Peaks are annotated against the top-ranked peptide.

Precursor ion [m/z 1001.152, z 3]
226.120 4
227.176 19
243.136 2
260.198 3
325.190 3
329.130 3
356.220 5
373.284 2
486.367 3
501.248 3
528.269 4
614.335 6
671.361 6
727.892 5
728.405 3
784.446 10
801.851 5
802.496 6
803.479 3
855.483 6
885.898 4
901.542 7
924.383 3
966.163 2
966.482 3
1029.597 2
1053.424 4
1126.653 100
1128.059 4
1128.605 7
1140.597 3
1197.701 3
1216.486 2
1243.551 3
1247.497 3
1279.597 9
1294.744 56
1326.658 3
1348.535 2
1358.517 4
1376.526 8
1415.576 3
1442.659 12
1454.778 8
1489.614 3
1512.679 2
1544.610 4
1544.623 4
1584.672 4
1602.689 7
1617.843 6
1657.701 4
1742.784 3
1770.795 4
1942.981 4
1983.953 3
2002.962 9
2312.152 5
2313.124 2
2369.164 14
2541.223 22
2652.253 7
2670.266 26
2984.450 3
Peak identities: no assignments
Peptide matches: unassigned
Precursor neutral mass: 3000.434 Da

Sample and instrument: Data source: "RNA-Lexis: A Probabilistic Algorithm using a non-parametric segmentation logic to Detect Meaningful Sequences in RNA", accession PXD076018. Species: Homo sapiens. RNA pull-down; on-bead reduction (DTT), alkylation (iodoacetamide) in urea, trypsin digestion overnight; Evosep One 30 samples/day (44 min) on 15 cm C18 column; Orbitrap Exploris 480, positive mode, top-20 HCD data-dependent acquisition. The sample was digested using trypsin. The data come from Orbitrap Exploris 480. These are deconvoluted peaks, so an ion of higher charge, the precursor included, can appear at its 1+ m/z.